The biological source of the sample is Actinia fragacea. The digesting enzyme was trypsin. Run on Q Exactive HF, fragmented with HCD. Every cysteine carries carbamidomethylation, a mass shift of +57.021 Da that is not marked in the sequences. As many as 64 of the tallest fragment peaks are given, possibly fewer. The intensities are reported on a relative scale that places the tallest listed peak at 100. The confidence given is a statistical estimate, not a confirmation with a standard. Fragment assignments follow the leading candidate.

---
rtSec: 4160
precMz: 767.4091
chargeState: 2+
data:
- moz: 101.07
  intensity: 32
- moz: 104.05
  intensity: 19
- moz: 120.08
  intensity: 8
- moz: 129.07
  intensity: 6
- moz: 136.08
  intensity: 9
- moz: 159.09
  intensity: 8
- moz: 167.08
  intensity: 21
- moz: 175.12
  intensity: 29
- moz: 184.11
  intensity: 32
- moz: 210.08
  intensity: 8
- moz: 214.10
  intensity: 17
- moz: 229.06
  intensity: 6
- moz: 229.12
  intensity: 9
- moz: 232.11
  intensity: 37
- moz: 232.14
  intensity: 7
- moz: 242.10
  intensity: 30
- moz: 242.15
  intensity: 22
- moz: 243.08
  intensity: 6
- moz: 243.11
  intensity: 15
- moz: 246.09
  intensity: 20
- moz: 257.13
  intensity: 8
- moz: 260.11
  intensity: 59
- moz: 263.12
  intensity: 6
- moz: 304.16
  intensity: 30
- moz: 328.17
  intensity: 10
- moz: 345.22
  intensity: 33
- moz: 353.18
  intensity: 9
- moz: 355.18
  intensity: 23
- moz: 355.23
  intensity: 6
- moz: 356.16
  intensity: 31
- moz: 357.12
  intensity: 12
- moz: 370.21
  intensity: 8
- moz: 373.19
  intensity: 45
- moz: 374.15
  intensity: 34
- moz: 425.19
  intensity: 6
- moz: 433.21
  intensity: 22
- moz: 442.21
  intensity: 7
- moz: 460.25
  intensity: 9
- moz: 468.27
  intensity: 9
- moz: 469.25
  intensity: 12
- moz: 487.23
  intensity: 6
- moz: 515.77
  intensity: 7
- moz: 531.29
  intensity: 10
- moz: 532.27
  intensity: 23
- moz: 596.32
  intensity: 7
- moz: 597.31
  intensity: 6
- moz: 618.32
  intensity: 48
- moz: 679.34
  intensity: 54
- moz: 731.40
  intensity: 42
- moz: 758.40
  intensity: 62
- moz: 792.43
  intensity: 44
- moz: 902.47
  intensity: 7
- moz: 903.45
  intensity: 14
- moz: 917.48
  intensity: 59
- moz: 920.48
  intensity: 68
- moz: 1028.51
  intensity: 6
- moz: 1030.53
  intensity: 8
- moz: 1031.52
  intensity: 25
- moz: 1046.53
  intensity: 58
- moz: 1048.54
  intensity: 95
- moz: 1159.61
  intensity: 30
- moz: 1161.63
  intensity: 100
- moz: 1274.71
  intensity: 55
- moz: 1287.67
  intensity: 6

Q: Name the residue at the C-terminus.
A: Arginine, written R.

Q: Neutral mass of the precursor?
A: 1532.804 Da, i.e. (m/z − 1.00728) × 2.

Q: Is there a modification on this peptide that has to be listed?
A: None to report.

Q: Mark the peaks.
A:
175.12 → y1 +R
304.16 → y2 +E
433.21 → y3 +E
532.27 → y4 +V
679.34 → y5 +F
792.43 → y6 +L
920.48 → y7 +Q
1048.54 → y8 +Q
1161.63 → y9 +L
1274.71 → y10 +I
260.11 → b2 +QM
373.19 → b3 +I
902.47 → y7-H2O
903.45 → y7-NH3
1030.53 → y8-H2O
1031.52 → y8-NH3
515.77 → y8-H2O^2+
242.10 → b2-H2O
243.08 → b2-NH3
355.18 → b3-H2O
356.16 → b3-NH3
468.27 → b4-H2O
469.25 → b4-NH3
596.32 → b5-H2O
597.31 → b5-NH3
101.07 → a1
232.11 → a2
758.40 → p-H2O^2+
229.12 → int VE
242.15 → int LQ
257.13 → int QQ
355.23 → int ILQ
370.21 → int LQQ
104.05 → imm. M
120.08 → imm. F

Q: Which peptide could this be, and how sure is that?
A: QMILQQLFVEER
ID confidence: 0.99

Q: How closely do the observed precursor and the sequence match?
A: Computed m/z 767.4083, giving +1.0 ppm error.

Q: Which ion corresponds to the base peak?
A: At m/z 1161.63: y9, corresponding to the last 9 residues (LQQLFVEER), charge 1+.

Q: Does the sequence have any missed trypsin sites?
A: No site was missed.

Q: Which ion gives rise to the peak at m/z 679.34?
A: You are looking at y5 at m/z 679.34, which corresponds to the last 5 residues (FVEER), charge 1+.